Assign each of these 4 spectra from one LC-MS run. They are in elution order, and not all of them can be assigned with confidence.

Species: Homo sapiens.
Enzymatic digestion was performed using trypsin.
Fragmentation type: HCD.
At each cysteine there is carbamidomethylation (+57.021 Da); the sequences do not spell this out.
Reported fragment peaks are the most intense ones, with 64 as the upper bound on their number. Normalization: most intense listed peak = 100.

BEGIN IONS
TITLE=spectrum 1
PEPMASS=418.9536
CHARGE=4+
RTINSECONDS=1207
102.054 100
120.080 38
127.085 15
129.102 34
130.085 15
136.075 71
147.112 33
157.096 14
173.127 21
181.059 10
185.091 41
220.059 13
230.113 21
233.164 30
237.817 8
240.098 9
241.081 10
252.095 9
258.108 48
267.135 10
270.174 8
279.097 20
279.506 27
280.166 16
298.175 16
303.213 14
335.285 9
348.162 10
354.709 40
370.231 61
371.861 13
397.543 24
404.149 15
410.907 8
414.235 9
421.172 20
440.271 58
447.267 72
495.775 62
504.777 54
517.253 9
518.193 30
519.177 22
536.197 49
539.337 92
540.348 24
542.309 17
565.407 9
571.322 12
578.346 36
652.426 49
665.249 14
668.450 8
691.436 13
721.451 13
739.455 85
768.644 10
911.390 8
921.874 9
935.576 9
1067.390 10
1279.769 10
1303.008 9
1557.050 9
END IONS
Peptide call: [+43.0058]-Q[+0.9840]EYDEAGPSIVHRK, medium; [+43.0058]-QEYDEAGPSIVHRK as its M+1 isotope, very low
A deamidated peptide is hard to tell from a heavier isotope of the unmodified one.
Fragment annotation (first sequence):
- 102.05: imm E
- 129.10: y1-H2O
- 130.09: y1-NH3
- 136.08: imm Y
- 147.11: y1
- 240.10: EAG-H2O internal
- 258.11: EAG internal
- 270.17: y4^2+
- 279.51: y7^3+
- 280.17: PSI-H2O internal
- 298.18: PSI internal
- 303.21: y2
- 370.23: y6^2+
- 440.27: y3
- 447.27: y8^2+
- 539.34: y4
- 652.43: y5
- 721.45: y6-H2O
- 739.46: y6

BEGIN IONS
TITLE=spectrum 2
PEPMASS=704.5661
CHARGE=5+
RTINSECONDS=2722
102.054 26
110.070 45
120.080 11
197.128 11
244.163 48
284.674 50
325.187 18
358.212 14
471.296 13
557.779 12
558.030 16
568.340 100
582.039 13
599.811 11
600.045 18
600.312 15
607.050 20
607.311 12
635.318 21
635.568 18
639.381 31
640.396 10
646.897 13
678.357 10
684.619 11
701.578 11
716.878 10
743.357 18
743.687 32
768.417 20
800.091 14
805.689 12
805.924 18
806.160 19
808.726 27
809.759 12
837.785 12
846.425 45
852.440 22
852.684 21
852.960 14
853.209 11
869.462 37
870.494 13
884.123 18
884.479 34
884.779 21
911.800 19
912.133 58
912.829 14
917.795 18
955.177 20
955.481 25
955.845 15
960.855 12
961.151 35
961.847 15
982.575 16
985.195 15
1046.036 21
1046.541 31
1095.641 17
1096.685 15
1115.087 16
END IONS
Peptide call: [+42.0106]-IWYHTFYNELRVAPDEHPILLTEAPLNPK, fairly high
PTMs: acetylation on the N-terminus
Explained intensity: 43%
Species: Homo sapiens
Fragment annotation:
- 102.05: imm E
- 110.07: imm H
- 120.08: imm F
- 244.16: y2
- 284.67: y5^2+
- 325.19: PLN internal
- 358.21: y3
- 471.30: y4
- 568.34: y5
- 639.38: y6
- 743.36: b5
- 768.42: y7
- 808.73: b19^3+
- 846.43: b20^3+
- 852.44: y8-NH3
- 869.46: y8
- 884.12: b21^3+
- 917.80: b22^3+
- 982.58: y9
- 1095.64: y10

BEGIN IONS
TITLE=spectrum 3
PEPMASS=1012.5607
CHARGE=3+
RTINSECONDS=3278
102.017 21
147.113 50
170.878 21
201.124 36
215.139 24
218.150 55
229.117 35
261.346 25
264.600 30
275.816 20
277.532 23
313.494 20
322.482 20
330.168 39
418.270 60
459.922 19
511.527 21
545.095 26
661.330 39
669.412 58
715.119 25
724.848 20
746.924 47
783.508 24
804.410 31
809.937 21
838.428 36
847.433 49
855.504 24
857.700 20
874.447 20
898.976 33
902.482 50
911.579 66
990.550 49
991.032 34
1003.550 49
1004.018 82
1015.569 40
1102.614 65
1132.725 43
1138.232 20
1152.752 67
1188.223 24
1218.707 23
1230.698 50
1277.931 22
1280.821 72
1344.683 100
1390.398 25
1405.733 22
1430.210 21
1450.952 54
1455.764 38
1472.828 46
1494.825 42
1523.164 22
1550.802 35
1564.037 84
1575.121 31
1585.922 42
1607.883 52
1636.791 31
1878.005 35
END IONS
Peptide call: LTLVTRVQQLQGLLQNQSLQLQEQEK, low
Fragment annotation:
- 147.11: y1
- 215.14: b2
- 669.41: b12^2+
- 783.51: b7
- 911.58: b8
- 1344.68: y11

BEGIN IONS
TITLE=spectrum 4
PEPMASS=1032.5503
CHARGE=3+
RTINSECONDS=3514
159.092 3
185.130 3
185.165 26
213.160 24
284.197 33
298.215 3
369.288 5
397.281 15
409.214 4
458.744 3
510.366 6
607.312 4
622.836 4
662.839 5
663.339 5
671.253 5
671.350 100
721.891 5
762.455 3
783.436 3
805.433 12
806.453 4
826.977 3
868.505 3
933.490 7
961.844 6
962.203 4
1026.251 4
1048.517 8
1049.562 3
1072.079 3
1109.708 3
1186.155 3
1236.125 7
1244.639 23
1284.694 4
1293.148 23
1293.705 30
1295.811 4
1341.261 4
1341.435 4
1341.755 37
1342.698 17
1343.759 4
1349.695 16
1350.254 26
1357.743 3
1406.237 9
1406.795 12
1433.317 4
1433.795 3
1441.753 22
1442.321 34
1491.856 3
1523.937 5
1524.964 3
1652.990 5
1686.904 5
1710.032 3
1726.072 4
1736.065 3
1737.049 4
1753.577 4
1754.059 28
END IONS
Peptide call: LVALLNTLDRWIDETPPVDQPSRFGNK as its M+1 isotope, fairly high
PTMs: none
Explained intensity: 53%
Species: Homo sapiens
Fragment annotation:
- 159.09: imm W
- 185.13: AL internal
- 185.17: a2
- 213.16: b2
- 284.20: b3
- 298.22: ALL internal
- 369.29: a4
- 397.28: b4
- 510.37: b5
- 662.84: y12-NH3^2+
- 663.34: y12-NH3^2+ iso1
- 671.35: y12^2+
- 805.43: y7
- 933.49: y8
- 1048.52: y9
- 1236.13: y21^2+
- 1244.64: y11
- 1293.15: y22^2+
- 1349.70: y23^2+
- 1406.24: y24^2+
- 1441.75: y25^2+